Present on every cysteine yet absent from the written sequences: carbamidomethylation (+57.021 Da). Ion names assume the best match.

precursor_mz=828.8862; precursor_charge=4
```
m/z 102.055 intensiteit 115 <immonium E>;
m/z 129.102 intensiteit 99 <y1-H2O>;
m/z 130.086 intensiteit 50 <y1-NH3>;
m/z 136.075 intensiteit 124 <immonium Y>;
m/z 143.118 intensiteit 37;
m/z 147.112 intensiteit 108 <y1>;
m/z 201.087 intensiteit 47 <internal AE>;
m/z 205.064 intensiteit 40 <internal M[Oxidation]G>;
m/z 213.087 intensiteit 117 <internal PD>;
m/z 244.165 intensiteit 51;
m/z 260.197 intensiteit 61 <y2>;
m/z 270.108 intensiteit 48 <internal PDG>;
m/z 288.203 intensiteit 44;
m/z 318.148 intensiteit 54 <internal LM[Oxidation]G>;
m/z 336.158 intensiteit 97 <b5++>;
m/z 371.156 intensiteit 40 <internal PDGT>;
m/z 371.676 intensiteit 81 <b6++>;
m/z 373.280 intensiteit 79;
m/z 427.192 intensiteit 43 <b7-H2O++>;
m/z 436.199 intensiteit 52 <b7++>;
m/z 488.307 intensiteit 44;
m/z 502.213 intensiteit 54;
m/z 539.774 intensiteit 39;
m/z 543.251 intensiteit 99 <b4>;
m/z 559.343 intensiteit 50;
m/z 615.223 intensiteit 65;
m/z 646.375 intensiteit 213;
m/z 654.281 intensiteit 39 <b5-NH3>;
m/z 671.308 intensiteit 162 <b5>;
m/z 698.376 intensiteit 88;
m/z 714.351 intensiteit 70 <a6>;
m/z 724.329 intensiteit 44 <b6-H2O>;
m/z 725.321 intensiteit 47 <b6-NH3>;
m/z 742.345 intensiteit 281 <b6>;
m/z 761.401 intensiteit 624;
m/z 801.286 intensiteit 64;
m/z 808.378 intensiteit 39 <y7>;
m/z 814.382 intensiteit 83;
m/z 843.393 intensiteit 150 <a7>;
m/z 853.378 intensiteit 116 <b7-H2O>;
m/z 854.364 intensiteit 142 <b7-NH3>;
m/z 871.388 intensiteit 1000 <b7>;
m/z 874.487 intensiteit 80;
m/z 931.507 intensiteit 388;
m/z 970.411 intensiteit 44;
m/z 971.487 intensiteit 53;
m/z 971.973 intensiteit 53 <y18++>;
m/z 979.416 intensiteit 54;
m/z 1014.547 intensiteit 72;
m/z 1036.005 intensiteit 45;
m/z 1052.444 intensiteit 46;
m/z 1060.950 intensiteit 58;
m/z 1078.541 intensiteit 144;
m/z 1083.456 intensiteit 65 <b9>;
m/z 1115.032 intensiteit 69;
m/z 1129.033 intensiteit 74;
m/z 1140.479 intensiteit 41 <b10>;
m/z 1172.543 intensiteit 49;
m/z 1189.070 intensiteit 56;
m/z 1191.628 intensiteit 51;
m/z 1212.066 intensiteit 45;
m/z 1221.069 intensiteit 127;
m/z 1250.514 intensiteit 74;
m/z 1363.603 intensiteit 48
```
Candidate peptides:
- QREEQAEPDGTEVADKAGYLM[Oxidation]GLNSAEM[Oxidation]LK (0.90)
Chemical formula: C137H222N38O53S2
Monoisotopic mass: 3311.5286 Da
Precursor mass error: -3.9 ppm
Share of listed intensity explained: 53%
Species: Homo sapiens
Measured neutral mass: 3311.516 Da
Residues whose order the peaks leave open: Q1-E4, P8-D9, T11-E12, V13-L23, N24-M28

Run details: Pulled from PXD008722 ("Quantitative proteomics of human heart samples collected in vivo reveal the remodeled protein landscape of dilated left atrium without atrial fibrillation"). This sample is of Homo sapiens origin. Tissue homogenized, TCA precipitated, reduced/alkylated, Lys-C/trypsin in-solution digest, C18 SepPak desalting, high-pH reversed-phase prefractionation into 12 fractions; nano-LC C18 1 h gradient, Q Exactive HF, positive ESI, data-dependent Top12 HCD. Proteins were digested with trypsin. MS/MS fragmentation: HCD.